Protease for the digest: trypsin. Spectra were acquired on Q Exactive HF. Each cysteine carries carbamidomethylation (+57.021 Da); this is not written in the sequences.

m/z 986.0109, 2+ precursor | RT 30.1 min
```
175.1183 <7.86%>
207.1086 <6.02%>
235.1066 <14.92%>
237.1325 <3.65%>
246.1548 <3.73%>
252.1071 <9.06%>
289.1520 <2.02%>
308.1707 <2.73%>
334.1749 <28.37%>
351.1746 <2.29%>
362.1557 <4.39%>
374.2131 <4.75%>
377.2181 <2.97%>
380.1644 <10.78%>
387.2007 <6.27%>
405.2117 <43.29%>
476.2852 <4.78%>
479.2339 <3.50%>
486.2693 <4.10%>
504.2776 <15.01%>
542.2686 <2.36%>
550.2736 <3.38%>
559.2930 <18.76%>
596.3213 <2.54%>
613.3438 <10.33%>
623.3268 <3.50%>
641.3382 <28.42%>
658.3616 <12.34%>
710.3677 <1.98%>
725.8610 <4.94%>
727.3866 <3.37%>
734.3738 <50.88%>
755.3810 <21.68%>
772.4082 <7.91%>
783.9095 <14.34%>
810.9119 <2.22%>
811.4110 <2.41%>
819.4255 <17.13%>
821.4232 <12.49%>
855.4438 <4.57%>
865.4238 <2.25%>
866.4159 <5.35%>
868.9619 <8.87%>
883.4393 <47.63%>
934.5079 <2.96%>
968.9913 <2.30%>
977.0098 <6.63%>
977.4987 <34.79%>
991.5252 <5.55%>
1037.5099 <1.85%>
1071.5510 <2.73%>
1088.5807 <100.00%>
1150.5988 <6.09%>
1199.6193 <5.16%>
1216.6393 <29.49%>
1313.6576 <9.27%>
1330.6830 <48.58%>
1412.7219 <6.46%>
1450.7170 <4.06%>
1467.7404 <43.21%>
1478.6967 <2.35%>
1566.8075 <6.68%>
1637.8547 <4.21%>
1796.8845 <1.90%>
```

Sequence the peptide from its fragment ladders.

Precursor: m/z 986.0109; charge: 2+; neutral mass: 1970.007 Da.

Beginning at water plus a proton (19.018), read the y ions from the C-terminus:
y1 175.1183: +156.1005 = R
y2 246.1548: +71.0365 = A
y3 374.2131: +128.0583 = Q
y5 559.2930: +185.0799 = a mass that would fit A + N, or G + Q
y6 658.3616: +99.0686 = V
y7 821.4232: +163.0616 = Y
y8 934.5079: +113.0847 = L/I
y9 991.5252: +57.0173 = G
y10 1088.5807: +97.0555 = P
y11 1216.6393: +128.0586 = Q
y12 1330.6830: +114.0437 = N
y13 1467.7404: +137.0574 = H
y14 1566.8075: +99.0671 = V
y15 1637.8547: +71.0472 = A
Going from the last y ion to the whole peptide (MH+): 333.16 = a mass that would fit F + W

b series, read from the N-terminus, starting from a proton (1.007):
b2 235.1066: +234.0993 = a mass that would fit A + Y, or F + S, or H + P
b3 334.1749: +99.0683 = V
b4 405.2117: +71.0368 = A
b5 504.2776: +99.0659 = V
b6 641.3382: +137.0606 = H
b7 755.3810: +114.0428 = N
b8 883.4393: +128.0583 = Q
b10 1037.5099: +154.0706 = a mass that would fit G + P
b11 1150.5988: +113.0889 = L/I
b12 1313.6576: +163.0588 = Y
b13 1412.7219: +99.0643 = V

Partial sequence: <gap 234.0993>VAVHNQPGLYV<gap 185.0799>QAR. L = Leu or Ile.

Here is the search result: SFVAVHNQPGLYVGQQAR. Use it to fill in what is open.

234.0993: SF, 234.100 by calculation
185.0799: GQ, 185.080 by calculation
Its calculated mass is 1970.012 Da, and the precursor gives 1970.007.

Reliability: 0.99
Interpreted peaks:
175.1183: y1+
235.1066: b2+
237.1325: internal VH
246.1548: y2+
252.1071: internal HN
308.1707: internal AVH
334.1749: b3+
351.1746: internal VHN
374.2131: y3+
377.2181: a4+
380.1644: internal HNQ
387.2007: b4-H2O+
405.2117: b4+
476.2852: a5+
479.2339: internal VHNQ
486.2693: b5-H2O+
504.2776: b5+
542.2686: y5-NH3+
559.2930: y5+
613.3438: a6+
623.3268: b6-H2O+
641.3382: b6+
658.3616: y6+
725.8610: y13-NH3++
727.3866: a7+
734.3738: y13++
755.3810: b7+
783.9095: y14++
810.9119: y15-NH3++
811.4110: y15-NH3++ 13C
819.4255: y15++
821.4232: y7+
855.4438: a8+
865.4238: b8-H2O+
866.4159: b8-NH3+
868.9619: y16++
883.4393: b8+
934.5079: y8+
977.0098: prec-H2O++
977.4987: prec-NH3++
991.5252: y9+
1037.5099: b10+
1071.5510: y10-NH3+
1088.5807: y10+
1150.5988: b11+
1199.6193: y11-NH3+
1216.6393: y11+
1313.6576: b12+
1330.6830: y12+
1412.7219: b13+
1450.7170: y13-NH3+
1467.7404: y13+
1566.8075: y14+
1637.8547: y15+